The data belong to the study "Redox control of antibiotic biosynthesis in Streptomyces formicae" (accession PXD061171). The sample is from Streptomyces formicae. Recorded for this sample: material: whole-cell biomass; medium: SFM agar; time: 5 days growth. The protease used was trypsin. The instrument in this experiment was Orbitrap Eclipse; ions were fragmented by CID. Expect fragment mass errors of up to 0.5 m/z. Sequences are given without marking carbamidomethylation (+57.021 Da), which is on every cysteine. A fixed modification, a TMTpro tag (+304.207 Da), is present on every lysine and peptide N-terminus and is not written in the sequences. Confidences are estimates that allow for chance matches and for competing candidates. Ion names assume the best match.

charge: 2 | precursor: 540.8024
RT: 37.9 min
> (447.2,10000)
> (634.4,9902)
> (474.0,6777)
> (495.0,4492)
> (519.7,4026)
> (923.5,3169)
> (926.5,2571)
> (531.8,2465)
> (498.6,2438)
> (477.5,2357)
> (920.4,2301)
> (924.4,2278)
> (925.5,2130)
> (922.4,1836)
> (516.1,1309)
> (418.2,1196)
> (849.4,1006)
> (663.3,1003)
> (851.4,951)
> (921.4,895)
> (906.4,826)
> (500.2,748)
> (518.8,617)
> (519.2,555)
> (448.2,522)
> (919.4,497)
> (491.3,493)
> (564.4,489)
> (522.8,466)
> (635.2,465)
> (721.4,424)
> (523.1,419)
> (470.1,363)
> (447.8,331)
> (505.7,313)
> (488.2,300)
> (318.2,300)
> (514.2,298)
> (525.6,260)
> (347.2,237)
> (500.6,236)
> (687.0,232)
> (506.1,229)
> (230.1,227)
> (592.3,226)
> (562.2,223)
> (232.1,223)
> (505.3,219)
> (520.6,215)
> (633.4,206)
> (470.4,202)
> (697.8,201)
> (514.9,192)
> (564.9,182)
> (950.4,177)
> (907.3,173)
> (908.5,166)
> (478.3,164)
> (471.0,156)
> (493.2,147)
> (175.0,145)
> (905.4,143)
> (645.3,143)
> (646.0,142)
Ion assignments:
  232.1 y2
  447.2 y4
  562.2 y5
  663.3 y6
  418.2 b1
  519.2 b2
  634.4 b3
  721.4 b4
  849.4 b5
  906.4 b6
  645.3 y6-H2O
  491.3 a2
  531.8 precursor-H2O^2+
  635.2 b3 isotope
  907.3 b6 isotope
Peptide: LTDSQGR
Probability correct: 99%
Modified residues: only the fixed ones; Molecular formula: C38[13C]7H78N12[15N]2O16; Monoisotopic mass: 1079.5896 Da; Mass error: +0.6 ppm; Bond coverage: 6 of 6; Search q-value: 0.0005; Measured neutral mass: 1079.590 Da; Order not shown by the fragments: none